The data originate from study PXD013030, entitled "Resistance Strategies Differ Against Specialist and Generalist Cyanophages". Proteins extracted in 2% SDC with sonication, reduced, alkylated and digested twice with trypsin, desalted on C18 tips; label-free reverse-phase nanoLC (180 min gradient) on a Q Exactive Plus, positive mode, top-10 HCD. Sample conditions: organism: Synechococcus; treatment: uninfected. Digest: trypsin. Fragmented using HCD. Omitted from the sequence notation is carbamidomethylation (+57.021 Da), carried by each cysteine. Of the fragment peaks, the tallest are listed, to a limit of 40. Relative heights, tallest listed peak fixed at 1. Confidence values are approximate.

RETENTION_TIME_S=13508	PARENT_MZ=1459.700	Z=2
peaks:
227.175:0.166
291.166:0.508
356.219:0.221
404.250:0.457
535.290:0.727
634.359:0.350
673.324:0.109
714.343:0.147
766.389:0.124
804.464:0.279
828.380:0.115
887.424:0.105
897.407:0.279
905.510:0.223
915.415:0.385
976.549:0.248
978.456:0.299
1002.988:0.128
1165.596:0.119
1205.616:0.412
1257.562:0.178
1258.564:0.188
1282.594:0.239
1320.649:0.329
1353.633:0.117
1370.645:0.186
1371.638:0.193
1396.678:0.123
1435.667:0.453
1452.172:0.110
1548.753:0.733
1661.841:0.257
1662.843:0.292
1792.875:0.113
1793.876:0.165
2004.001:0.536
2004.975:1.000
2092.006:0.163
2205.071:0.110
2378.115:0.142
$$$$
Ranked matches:
1) ILEWGDGGSPNMILDDGGDATGLVMLGSK	secure, 99%
Cleavages seen: 18 of 28
Assigned peaks: 291.166: y3+, 404.250: y4+, 535.290: y5+, 634.359: y6+, 804.464: y8+, 905.510: y9+, 976.549: y10+, 1205.616: y13+, 1320.649: y14+, 1435.667: y15+, 1548.753: y16+, 1661.841: y17+, 1792.875: y18+, 2205.071: y23+, 227.175: b2+, 356.219: b3+, 714.343: b6+, 828.380: b8+, 915.415: b9+, 1257.562: b12+, 1370.645: b13+, 897.407: b9-H2O+, 887.424: a9+, 1258.564: b12+ isotope, 1371.638: b13+ isotope, 1662.843: y17+ isotope, 1793.876: y18+ isotope